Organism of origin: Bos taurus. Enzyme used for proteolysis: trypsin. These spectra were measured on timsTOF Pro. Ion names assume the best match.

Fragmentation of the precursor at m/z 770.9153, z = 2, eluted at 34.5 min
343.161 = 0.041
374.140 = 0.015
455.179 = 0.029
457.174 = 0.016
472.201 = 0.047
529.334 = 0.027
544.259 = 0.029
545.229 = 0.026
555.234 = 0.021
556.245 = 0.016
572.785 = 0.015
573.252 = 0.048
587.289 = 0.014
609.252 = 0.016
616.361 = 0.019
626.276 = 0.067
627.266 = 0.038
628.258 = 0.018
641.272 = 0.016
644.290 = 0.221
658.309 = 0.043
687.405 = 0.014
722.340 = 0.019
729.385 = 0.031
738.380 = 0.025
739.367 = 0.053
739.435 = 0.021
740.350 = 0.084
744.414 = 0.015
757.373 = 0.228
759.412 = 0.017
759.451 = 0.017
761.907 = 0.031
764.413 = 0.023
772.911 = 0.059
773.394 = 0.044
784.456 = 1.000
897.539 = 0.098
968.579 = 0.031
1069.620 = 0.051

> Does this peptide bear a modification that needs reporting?
No modifications to list.

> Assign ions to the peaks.
y8 at 784.456; b7 at 757.373; b6 at 644.290; y9 at 897.539; b7-NH3 at 740.350; b6-H2O at 626.276; b7-H2O at 739.367; y11 at 1069.620; b5 at 573.252; b4 at 472.201; b3 at 343.161; b6-NH3 at 627.266; parent-H2O^2 at 761.907; y10 at 968.579; b4-NH3 at 455.179; y5 at 529.334; b5-H2O at 555.234; y6 at 616.361; y7 at 687.405

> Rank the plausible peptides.
VNEETAIPASPSVVK [99%]

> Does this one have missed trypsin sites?
No.